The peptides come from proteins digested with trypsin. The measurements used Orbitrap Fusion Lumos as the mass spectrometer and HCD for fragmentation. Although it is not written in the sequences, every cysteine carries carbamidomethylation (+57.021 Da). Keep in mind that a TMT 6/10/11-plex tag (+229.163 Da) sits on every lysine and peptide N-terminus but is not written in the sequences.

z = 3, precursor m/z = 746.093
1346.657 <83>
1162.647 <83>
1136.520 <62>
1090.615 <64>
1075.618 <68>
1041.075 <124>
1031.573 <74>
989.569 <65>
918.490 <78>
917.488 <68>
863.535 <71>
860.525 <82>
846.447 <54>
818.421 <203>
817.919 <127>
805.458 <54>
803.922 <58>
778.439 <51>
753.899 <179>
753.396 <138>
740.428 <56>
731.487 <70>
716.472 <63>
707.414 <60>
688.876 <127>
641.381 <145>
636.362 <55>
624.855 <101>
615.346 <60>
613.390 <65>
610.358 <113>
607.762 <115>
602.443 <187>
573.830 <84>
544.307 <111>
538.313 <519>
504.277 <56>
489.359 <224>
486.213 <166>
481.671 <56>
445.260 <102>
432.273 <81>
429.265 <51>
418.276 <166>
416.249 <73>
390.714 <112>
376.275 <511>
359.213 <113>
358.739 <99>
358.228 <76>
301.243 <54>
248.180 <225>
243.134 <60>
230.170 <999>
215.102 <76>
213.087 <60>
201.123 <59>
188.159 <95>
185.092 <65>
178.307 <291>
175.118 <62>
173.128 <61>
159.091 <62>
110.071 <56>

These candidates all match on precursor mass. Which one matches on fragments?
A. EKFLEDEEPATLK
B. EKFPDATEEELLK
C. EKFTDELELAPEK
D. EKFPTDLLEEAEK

Choice B, EKFPDATEEELLK. Looking at matched b and y ions, we get 7 for A, 18 for B, 6 for C and 6 for D.

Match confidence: high
Fragment matches: 230.170 = intact tag; 538.313 = b5(2+); 376.275 = y1; 489.359 = y2; 818.421 = b10(2+) isotope; 602.443 = y3; 753.899 = b9(2+) isotope; 753.396 = b9(2+); 817.919 = b10(2+); 688.876 = b8(2+); 359.213 = b1; 358.739 = b2(2+); 573.830 = b6(2+); 860.525 = y5; 432.273 = b3(2+); 863.535 = b3; 731.487 = y4; 1075.618 = b5; 989.569 = y6; 1090.615 = y7; 716.472 = b2; 615.346 = b7-H2O(2+)